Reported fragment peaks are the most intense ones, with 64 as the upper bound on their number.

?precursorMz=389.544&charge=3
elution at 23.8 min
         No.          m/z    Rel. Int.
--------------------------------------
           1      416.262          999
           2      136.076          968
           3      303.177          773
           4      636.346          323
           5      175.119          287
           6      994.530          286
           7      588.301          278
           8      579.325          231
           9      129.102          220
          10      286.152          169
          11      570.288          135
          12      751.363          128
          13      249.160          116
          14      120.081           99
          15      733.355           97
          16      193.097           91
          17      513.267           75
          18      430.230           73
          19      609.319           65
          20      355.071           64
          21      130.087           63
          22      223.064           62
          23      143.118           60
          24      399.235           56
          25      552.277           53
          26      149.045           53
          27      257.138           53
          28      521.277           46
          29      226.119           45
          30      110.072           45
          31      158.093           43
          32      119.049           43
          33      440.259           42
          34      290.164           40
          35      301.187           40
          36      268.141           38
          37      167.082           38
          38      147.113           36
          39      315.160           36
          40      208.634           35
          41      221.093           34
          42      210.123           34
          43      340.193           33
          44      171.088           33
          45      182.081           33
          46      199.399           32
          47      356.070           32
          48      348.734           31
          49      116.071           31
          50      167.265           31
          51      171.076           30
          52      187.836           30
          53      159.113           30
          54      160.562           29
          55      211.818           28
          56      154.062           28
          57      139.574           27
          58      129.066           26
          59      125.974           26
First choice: KTAETGYIQR
Match confidence: 0.99
Modified residues: none
Calculated monoisotopic mass: 1165.6091 Da
Intensity explained: 71%
Bond coverage: 7 of 9
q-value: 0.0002
Protein: DNA-directed RNA polymerase II subunit RPB1 (POLR2A, P24928)
Position in protein: 853-862
Protein's organism: Homo sapiens
Precursor neutral mass: 1165.610 Da
Order taken from the database: K1-A3
Interpreted peaks: 175.12 -> y1+ | 303.18 -> y2+ | 416.26 -> y3+ | 208.63 -> y3++ | 579.33 -> y4+ | 290.16 -> y4++ | 636.35 -> y5+ | 301.19 -> b3+ | 430.23 -> b4+ | 588.30 -> b6+ | 751.36 -> b7+ | 158.09 -> y1-NH3+ | 286.15 -> y2-NH3+ | 399.24 -> y3-NH3+ | 513.27 -> b5-H2O+ | 257.14 -> b5-H2O++ | 570.29 -> b6-H2O+ | 733.36 -> b7-H2O+ | 193.10 -> int(GY-CO) | 221.09 -> int(GY) | 136.08 -> imm Y

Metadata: Sample source (organism): Homo sapiens. Recorded for this sample: material: primary tumor tissue (colon); clinical group: colorectal adenocarcinoma; extract: HLA class I peptides (W6/32 immunoprecipitation). The peptides were measured without protease digestion. What were the spectra measured on? Orbitrap Ascend.